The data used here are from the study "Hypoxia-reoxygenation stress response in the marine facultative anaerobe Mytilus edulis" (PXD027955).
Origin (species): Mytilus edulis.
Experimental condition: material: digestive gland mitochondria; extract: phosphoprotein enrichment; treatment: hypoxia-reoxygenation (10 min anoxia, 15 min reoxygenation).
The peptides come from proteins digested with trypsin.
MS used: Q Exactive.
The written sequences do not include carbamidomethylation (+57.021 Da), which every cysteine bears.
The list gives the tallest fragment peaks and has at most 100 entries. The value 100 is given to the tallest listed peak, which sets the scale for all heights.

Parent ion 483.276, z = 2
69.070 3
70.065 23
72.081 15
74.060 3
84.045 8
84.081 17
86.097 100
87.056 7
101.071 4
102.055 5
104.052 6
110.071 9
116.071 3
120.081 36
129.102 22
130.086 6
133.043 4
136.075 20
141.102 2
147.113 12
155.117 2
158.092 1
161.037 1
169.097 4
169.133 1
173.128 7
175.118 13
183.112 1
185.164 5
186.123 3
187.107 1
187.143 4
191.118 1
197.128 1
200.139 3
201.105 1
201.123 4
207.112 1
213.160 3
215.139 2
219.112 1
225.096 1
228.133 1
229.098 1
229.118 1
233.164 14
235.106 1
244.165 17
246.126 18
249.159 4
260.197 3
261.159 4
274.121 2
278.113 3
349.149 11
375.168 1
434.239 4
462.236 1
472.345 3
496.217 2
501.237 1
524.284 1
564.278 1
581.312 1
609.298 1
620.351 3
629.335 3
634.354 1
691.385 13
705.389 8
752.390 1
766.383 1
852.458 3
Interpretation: IFAYNIPK, confident, 99%
Elemental formula: C48H72N10O11
Calculated monoisotopic mass: 964.5382 Da
Cleavages seen: 6 of 7
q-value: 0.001
Protein: Peroxisomal trans-2-enoyl-CoA reductase (MEDL_38886, A0A8S3T5D4)
Observed mass: 964.537 Da
Annotated peaks: 147.11 y1 | 244.17 y2 | 634.35 y5 | 705.39 y6 | 852.46 y7 | 261.16 b2 | 609.30 b5 | 129.10 y1-H2O | 130.09 y1-NH3 | 233.16 a2 | 191.12 internal FA-CO | 200.14 internal NI-CO | 207.11 internal AY-CO | 219.11 internal FA | 228.13 internal NI | 235.11 internal AY | 278.11 internal YN | 349.15 internal AYN | 462.24 internal AYNI | 496.22 internal FAYN | 70.07 imm(P) | 84.08 imm(K-NH3) | 86.10 imm(L/I) | 87.06 imm(N) | 120.08 imm(F) | 136.08 imm(Y)